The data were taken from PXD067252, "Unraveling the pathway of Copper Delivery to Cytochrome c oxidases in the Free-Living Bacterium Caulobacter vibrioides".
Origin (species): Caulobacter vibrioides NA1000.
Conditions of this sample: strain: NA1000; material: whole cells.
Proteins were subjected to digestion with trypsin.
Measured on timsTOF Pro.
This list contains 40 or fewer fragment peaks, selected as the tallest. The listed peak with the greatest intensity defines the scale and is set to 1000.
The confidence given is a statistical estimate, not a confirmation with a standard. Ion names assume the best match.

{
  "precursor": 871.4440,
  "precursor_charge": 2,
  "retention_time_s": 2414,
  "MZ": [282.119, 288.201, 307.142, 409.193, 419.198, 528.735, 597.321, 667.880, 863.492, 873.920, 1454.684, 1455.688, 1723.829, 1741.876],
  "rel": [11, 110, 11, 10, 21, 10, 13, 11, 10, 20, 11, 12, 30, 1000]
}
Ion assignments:
y2 +LR 288.201
b3 +HRD 409.193
b8++ 528.735
b12 1454.684
parent 1741.876
b12 M+1 1455.688
First choice: HRDWFGEQVIADLR (prob. 0.60)
Neutral mass: 1740.873 Da